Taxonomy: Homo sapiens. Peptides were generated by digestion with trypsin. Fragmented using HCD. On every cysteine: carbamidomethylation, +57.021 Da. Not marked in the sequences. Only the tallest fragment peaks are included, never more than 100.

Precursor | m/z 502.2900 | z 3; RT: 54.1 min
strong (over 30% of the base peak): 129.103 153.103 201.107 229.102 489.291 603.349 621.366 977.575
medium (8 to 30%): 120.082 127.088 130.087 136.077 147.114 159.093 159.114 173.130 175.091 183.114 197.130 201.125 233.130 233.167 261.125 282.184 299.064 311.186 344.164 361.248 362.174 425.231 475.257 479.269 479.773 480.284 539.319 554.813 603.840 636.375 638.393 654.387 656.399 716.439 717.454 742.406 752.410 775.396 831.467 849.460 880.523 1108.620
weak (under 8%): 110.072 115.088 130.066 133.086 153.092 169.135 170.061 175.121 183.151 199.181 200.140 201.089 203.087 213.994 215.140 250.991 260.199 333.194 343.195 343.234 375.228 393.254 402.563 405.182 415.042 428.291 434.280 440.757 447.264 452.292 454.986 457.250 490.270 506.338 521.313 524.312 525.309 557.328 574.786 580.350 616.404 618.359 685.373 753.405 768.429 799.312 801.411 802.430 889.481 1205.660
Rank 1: EVKLSVPMPYTLK [99%]
Modifications: none; Elemental formula: C70H117N15O19S; Calculated mass: 1503.8371 Da; Explained intensity: 34%; From protein: Neutrophil cytosol factor 2 (NCF2, P19878); Protein positions: 343-355; Precursor neutral mass: 1503.848 Da; Order not shown by the fragments: E1-S5
Identified fragments:
mz,ion
129.103,y1-H2O
130.087,y1-NH3
136.077,immonium Y
147.114,y1
201.125,a2
260.199,y2
311.186,y5++
343.234,y3-H2O
344.164,int(PYT-H2O)
361.248,y3
362.174,int(PYT)
425.231,y7++
428.291,int(VKLS)
452.292,b4-H2O
475.257,int(PYTL)
524.312,y4
539.319,b5-H2O
557.328,b5
603.349,y5-H2O
621.366,y5
638.393,b6-H2O
656.399,b6
752.410,y6
849.460,y7